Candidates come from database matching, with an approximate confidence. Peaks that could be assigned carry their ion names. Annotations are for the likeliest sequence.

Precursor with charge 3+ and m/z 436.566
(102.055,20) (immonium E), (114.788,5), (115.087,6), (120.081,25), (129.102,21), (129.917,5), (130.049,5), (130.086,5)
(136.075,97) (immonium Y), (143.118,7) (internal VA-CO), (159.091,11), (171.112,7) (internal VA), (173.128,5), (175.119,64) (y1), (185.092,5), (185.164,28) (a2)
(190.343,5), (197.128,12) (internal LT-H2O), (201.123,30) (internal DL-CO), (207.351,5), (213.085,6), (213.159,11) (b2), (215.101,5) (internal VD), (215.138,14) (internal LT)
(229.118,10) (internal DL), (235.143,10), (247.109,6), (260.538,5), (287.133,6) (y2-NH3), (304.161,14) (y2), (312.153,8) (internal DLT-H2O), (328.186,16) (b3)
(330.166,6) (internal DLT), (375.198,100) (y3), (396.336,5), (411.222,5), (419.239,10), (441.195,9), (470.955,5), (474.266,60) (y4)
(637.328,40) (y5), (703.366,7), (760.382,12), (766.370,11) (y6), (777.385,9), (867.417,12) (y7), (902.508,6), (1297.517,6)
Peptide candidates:
* LVDLTEYVAER (99%)
Modified residues: none | Elemental formula: C58H94N14O20 | Intensity explained: 74% | Bonds covered: 9 of 10 | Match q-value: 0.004 | Order not fixed by the main ion series: L1-V2

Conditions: Recorded for this sample: organism: Homo sapiens; material: ancient dental calculus; protein fraction: insoluble (GuHCl). For digestion, trypsin was used.